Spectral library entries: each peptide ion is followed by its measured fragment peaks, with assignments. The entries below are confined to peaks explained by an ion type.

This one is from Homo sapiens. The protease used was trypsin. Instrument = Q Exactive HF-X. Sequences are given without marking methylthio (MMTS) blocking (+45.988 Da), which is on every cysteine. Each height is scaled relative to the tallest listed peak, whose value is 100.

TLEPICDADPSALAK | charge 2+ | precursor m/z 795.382
102.055	1	imm E
147.112	2	y1
183.149	4	internal-PI-CO
187.144	18	a2
211.144	4	internal-PI
215.139	34	b2
218.150	5	y2
243.133	2	internal-LE
316.186	1	a3
326.168	1	b3-H2O
331.233	2	y3
340.186	1	internal-LEP
344.182	27	b3
360.138	1	internal-PIC
441.235	2	b4
475.166	2	internal-PICD
526.326	2	a5
554.318	4	b5
575.268	3	y11^2+
586.355	13	y6
623.794	100	y12^2+
661.232	3	internal-PICDAD
679.314	3	y13-H2O^2+
679.805	2	y13-NH3^2+
688.315	25	y13^2+
701.385	5	y7
703.314	2	b6
744.855	2	y14^2+
772.418	6	y8
786.373	2	p-H2O^2+
887.446	7	y9
889.378	1	b8
1004.407	2	b9
1036.444	18	y10
1149.522	3	y11
1246.581	46	y12
1375.613	5	y13
Probability correct: 99%

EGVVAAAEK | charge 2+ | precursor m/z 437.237
102.055	77	a1
129.102	100	y1-H2O
130.087	56	y1-NH3
147.112	85	y1
169.061	63	b2-H2O
187.071	35	b2
214.118	27	internal-AAA
242.150	24	internal-VAA
258.144	44	a3
276.155	34	y2
286.139	12	b3
347.192	42	y3
418.229	28	y4
489.266	59	y5
588.335	25	y6
Probability correct: 99%

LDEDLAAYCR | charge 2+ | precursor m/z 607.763
201.123	80	a2
229.118	60	b2
558.218	64	y4
629.255	100	y5
857.366	53	y7
986.402	41	y8
1101.426	53	y9
Probability correct: 99%

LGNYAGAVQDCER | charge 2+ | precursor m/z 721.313
285.156	35	b3
696.239	37	y5
795.312	35	y6
923.370	100	y8
994.408	100	y9
Probability correct: 99%

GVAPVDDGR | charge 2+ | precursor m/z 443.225
112.087	10	imm R-NH3
129.102	63	a2
157.097	17	b2
158.092	28	y1-NH3
175.119	100	y1
232.140	26	y2
330.141	6	y3-NH3
347.167	39	y3
462.197	13	y4
561.262	14	y5
658.314	11	y6
Probability correct: 99%

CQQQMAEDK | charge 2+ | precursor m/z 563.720
101.071	39	imm Q
102.055	21	imm E
122.009	84	a1
129.102	96	y1-H2O
130.087	31	y1-NH3
147.113	66	y1
261.035	60	b2-NH3
262.140	93	y2
278.063	100	b2
373.171	42	y3-H2O
389.097	11	b3-NH3
391.184	21	y3
406.125	12	b3
416.187	24	y7-H2O^2+
447.152	10	internal-MAED
462.218	82	y4
480.219	18	y8-H2O^2+
554.725	11	p-H2O^2+
593.258	75	y5
703.313	19	y6-H2O
704.300	40	y6-NH3
721.322	47	y6
831.374	30	y7-H2O
832.352	88	y7-NH3
849.376	82	y7
960.420	23	y8-NH3
Probability correct: 99%